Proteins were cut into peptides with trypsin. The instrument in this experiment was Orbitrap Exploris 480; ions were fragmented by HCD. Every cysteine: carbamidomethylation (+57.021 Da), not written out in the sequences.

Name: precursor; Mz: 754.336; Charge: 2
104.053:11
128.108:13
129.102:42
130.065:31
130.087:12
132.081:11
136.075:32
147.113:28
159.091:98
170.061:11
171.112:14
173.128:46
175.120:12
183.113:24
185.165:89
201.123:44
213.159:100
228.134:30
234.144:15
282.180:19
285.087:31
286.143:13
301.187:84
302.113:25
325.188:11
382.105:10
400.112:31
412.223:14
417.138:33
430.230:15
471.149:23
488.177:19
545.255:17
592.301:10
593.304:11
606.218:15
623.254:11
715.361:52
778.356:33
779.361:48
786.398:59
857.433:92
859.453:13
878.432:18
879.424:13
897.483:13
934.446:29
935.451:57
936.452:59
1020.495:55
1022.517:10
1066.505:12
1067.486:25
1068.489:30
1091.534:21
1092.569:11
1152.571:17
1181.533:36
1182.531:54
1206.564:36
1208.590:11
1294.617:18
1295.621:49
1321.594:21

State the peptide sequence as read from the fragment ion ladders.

Precursor m/z = 754.336, charge = 2+, neutral mass = 1506.657 Da.

The y-ion series, read from the C-terminus, with a start of 19.018 (water plus a proton):
y1 147.113: +128.095 = K
y3 301.187: +154.074 = maybe G + P; order not shown
y4 430.230: +129.043 = E
y5 545.255: +115.025 = D
y7 715.361: +170.106 = maybe A + V, or G + L/I; order not shown
y8 786.398: +71.037 = A
y9 857.433: +71.035 = A
y10 1020.495: +163.062 = Y
y11 1091.534: +71.039 = A
y12 1206.564: +115.030 = D
y13 1321.594: +115.030 = D
From the last y ion to the intact peptide (MH+): 186.07 = W

The b series is read from the N-terminus and starts from a proton (1.007):
b2 302.113: +301.106 = maybe D + W; order not shown
b3 417.138: +115.025 = D
b4 488.177: +71.039 = A

These steps get as far as WDDAYAA[gap 170.106]DE[gap 154.074]K, leaving the gaps open.

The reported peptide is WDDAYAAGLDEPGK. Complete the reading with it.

GL accounts for the 170.106 gap (calc. 170.106).
PG accounts for the 154.074 gap (calc. 154.074).
The whole peptide comes to 1506.663 Da, against 1506.657 measured.

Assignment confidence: 0.99
Annotation: 129.102 -> y1-H2O | 130.087 -> y1-NH3 | 136.075 -> imm Y | 147.113 -> y1 | 159.091 -> imm W | 301.187 -> y3 | 302.113 -> b2 | 412.223 -> y4-H2O | 417.138 -> b3 | 430.230 -> y4 | 488.177 -> b4 | 545.255 -> y5 | 715.361 -> y7 | 786.398 -> y8 | 857.433 -> y9 | 1020.495 -> y10 | 1091.534 -> y11 | 1206.564 -> y12 | 1321.594 -> y13